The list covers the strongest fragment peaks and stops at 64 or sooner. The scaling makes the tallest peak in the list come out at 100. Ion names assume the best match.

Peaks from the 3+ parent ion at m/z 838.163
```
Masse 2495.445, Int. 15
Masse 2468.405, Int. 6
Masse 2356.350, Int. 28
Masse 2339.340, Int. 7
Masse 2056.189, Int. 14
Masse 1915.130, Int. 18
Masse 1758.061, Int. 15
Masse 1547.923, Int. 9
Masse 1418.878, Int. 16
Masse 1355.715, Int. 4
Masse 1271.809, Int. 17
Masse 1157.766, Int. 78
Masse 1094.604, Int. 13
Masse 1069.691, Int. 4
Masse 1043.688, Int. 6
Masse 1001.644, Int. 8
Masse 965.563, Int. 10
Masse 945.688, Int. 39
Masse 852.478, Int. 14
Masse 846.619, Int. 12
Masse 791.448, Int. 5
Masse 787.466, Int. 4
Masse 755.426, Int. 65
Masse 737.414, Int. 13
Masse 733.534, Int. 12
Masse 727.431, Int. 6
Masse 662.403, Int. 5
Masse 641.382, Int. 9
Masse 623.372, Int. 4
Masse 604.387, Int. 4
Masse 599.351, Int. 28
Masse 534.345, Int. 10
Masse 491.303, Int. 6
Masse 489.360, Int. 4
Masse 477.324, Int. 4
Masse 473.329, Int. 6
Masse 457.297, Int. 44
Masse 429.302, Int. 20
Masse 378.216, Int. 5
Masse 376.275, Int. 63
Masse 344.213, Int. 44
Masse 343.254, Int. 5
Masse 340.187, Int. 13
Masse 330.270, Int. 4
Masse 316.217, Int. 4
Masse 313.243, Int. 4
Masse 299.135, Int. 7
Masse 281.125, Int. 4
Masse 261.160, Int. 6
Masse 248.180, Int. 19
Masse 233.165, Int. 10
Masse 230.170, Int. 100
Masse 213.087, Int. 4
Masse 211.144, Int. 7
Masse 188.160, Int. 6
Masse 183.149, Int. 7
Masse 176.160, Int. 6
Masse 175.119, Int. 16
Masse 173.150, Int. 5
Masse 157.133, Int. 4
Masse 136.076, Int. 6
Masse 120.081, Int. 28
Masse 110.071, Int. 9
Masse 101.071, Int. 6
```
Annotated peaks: {"120.081": "Imm-F", "183.149": "internal LP-CO", "211.144": "internal LP", "213.087": "internal PD", "230.170": "intact tag", "281.125": "internal PSN-H2O", "299.135": "internal PSN", "316.217": "a1", "340.187": "internal PLE", "344.213": "b1", "376.275": "y1", "429.302": "a2", "457.297": "b2", "623.372": "b4-H2O", "641.382": "b4", "727.431": "a5", "733.534": "y2", "737.414": "b5-H2O", "755.426": "b5", "846.619": "y3", "852.478": "b6", "945.688": "y4", "965.563": "b7", "1043.688": "y5-NH3", "1094.604": "b8", "1157.766": "y6", "1271.809": "y7", "1355.715": "b10", "1418.878": "y8", "1547.923": "y9", "1758.061": "y11", "2056.189": "y14"}
Peptide: [+229.1629]-NLPSNPLEFNPDVLK[+229.1629]K[+229.1629]
Estimated confidence: 0.99
Formula: C107[13C]12H193N24[15N]3O31
Theoretical neutral mass: 2511.4669 Da
Matched intensity: 72%
Bond coverage: 13 of 15
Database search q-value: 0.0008
Protein match: Isoform 6 of Extended synaptotagmin-2 (ESYT2, A0FGR8-6)
Position in protein: 547-562
Precursor neutral mass: 2511.467 Da

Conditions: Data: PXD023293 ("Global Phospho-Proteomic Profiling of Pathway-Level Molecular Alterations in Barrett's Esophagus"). The sample was taken from Homo sapiens. Recorded for this sample: material: esophageal biopsy; multiplexed: Barrett's esophagus, paired adjacent normal and non-Barrett's control biopsies. For digestion, trypsin was used. The instrument used was Q Exactive HF-X. Fragments with a clear isotope pattern were recalculated as singly charged ions.